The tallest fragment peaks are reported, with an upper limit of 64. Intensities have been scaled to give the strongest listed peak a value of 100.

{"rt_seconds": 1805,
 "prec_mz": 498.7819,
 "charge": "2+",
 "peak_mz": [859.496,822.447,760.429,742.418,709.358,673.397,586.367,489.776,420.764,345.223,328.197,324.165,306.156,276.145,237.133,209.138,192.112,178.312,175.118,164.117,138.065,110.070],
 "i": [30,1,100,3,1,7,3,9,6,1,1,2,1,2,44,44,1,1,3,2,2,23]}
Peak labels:
m/z 110.070: immonium H
m/z 175.118: y1+
m/z 209.138: a2+
m/z 237.133: b2+
m/z 306.156: b3-H2O+
m/z 324.165: b3+
m/z 328.197: y3-NH3+
m/z 345.223: y3+
m/z 489.776: parent-H2O++
m/z 586.367: y6+
m/z 673.397: y7+
m/z 709.358: b8+
m/z 742.418: y8-H2O+
m/z 760.429: y8+
m/z 822.447: b9+
m/z 859.496: y9+
Proposed peptide: HVSSGALGLR (confidence 99%)
PTMs: none
Calculated monoisotopic mass: 995.5512 Da
Precursor mass error: -2.0 ppm
Precursor neutral mass: 995.549 Da

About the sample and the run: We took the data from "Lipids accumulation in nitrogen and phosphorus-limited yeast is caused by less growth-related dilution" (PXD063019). The study's record names Yarrowia lipolytica and Rhodotorula toruloides. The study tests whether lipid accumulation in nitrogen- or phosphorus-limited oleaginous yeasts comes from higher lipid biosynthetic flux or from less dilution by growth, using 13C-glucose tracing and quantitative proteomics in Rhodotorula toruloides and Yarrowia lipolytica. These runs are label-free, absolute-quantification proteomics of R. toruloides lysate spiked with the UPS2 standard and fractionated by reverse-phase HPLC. Peptides were generated by digestion with trypsin. Spectra were acquired by HCD fragmentation.